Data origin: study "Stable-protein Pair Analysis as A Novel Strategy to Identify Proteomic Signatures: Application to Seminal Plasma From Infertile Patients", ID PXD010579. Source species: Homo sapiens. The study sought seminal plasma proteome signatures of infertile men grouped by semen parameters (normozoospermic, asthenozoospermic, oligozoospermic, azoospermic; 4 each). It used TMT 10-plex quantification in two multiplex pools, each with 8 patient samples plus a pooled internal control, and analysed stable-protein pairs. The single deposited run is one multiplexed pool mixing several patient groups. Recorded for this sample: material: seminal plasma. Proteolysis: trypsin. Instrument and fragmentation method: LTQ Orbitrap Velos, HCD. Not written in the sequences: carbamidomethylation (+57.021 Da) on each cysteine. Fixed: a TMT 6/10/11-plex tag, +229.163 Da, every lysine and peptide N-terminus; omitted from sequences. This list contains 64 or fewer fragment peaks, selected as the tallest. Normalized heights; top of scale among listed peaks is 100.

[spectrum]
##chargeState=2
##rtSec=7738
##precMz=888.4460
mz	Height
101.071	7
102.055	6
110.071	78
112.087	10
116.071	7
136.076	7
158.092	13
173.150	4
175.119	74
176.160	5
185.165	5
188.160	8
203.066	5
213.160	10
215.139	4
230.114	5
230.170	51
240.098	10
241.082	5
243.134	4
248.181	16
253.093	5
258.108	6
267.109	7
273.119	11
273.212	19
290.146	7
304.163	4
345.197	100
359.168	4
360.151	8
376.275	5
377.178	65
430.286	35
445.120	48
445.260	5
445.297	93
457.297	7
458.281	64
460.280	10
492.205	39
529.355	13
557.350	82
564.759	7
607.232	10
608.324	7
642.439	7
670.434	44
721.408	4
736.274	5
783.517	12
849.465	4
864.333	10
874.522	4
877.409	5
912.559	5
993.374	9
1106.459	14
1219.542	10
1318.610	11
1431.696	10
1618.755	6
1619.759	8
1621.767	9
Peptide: DIVIIEQEDDSDR
Confidence in the match: 0.99
Competing matches: none
Modified residues: only the fixed ones | Elemental formula: C71[13C]4H123N18[15N]O30 | Calculated monoisotopic mass: 1774.8788 Da | Cleavages seen: 12 of 12 | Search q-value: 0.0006 | Source protein: Semenogelin-1 (SEMG1, P04279) | Precursor neutral mass: 1774.877 Da | Termini: one end was not made by the enzyme
Annotation: 101.071: immonium Q | 102.055: immonium E | 112.087: immonium R-NH3 | 158.092: y1-NH3 | 175.119: y1 | 185.165: int(IV-CO) | 203.066: int(DS) | 213.160: int(IV) | 215.139: int(IE-CO) | 230.114: int(EQ-CO) | 230.170: cleaved tag | 240.098: int(EQ-H2O) | 243.134: int(IE) | 258.108: int(EQ) | 273.119: y2-NH3 | 290.146: y2 | 345.197: b1 | 359.168: y3-H2O | 360.151: y3-NH3 | 377.178: y3 | 430.286: a2 | 458.281: b2 | 492.205: y4 | 529.355: a3 | 557.350: b3 | 607.232: y5 | 642.439: a4 | 670.434: b4 | 736.274: y6 | 783.517: b5 | 864.333: y7 | 912.559: b6 | 993.374: y8 | 1106.459: y9 | 1219.542: y10 | 1318.610: y11 | 1431.696: y12